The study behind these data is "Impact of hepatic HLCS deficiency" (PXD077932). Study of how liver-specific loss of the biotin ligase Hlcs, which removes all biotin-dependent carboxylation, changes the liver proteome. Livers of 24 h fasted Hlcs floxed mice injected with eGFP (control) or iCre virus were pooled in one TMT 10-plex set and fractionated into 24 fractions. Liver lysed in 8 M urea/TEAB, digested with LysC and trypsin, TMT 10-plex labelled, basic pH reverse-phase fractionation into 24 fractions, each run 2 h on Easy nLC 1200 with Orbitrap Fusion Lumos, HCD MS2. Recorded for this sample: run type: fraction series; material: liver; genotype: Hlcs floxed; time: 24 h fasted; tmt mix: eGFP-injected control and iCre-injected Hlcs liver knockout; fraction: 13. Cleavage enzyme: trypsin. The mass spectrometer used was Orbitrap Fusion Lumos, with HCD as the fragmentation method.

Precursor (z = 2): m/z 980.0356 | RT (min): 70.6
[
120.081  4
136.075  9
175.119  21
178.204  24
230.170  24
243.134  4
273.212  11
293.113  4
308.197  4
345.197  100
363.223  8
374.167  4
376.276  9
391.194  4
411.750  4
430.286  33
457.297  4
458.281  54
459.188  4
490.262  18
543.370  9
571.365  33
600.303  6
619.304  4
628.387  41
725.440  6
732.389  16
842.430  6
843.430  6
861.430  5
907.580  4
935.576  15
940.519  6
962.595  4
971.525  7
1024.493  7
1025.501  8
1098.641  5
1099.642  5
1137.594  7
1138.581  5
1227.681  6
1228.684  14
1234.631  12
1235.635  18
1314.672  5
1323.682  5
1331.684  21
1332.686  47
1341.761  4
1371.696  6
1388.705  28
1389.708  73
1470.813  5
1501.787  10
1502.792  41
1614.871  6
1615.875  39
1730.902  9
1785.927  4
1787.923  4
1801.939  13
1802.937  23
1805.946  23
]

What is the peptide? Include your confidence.
(+229.16)-DILGPPLYELEVSER, 0.99

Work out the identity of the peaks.
y1 = 175.119; y3 = 391.194; y4 = 490.262; y5 = 619.304; y6 = 732.389; y7 = 861.430; y8 = 1024.493; y10 = 1234.631; y11 = 1331.684; y12 = 1388.705; y13 = 1501.787; y14 = 1614.871; b1 = 345.197; b2 = 458.281; b3 = 571.365; b4 = 628.387; b5 = 725.440; b7 = 935.576; b8 = 1098.641; b9 = 1227.681; y3-NH3 = 374.167; a2 = 430.286; a3 = 543.370; a7 = 907.580; precursor-NH3++ = 971.525; internal-EL = 243.134; internal-YE = 293.113; internal-PPL = 308.197; internal-PPLYE = 600.303; immonium Y = 136.075; cleaved tag = 230.170; y8 M+1 = 1025.501; b8 M+1 = 1099.642; y10 M+1 = 1235.635